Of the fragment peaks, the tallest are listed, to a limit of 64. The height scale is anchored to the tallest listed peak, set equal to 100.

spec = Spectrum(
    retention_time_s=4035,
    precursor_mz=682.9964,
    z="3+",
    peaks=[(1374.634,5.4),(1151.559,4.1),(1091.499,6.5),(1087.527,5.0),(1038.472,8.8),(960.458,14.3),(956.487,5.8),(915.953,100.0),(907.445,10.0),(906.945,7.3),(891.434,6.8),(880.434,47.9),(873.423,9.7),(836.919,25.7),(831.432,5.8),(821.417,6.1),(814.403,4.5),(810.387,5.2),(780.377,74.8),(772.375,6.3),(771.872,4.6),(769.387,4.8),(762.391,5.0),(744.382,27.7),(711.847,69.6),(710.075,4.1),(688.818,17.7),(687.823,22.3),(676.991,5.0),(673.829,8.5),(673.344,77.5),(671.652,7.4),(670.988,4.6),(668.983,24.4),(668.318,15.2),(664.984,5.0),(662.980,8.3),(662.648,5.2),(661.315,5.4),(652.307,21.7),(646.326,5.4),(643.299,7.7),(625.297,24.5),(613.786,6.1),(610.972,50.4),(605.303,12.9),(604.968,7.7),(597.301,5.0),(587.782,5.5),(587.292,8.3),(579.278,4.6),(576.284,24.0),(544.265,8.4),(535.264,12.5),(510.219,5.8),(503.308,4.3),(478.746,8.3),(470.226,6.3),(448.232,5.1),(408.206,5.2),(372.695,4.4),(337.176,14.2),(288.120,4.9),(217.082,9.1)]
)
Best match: no confident match

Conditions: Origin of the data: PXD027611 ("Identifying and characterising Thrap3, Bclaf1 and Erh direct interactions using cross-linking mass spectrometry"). The analysed material came from Mus musculus. The sample: strain: mouse embryonic stem cells; material: nuclear extract; treatment: DSSO cross-linking; extract: anti-ARID1A immunoprecipitation, high-pH reversed-phase fractionated. Enzyme: trypsin. The spectra come from Orbitrap Fusion Lumos, and fragmentation was by CID.